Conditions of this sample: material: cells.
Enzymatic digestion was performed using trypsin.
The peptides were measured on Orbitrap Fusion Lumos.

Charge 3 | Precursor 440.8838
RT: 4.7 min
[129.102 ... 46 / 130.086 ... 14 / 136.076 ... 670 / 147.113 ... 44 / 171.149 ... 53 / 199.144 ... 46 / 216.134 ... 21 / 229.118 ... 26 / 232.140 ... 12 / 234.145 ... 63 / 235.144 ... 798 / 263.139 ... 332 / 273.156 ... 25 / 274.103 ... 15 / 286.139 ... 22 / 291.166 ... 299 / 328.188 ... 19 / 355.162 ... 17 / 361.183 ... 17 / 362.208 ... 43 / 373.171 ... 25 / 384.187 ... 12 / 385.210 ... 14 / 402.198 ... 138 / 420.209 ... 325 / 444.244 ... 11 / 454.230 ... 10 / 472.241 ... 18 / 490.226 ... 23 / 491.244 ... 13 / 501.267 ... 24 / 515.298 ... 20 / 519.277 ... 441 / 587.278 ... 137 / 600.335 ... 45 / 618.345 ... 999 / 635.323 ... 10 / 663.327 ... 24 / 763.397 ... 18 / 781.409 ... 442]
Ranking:
- KVAFC[+57.0215]GAPEEGR (90%)
PTMs: carbamidomethylation on C5; Elemental formula: C56H89N17O18S; Calculated mass: 1319.6292 Da; Precursor mass error: +0.3 ppm; Matched intensity: 4%; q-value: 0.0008; Order not shown by the fragments: K1-G6, G11-R12
What each peak is: 587.278 = y5; 663.327 = b6; 490.226 = y4; 361.183 = y3; 232.140 = y2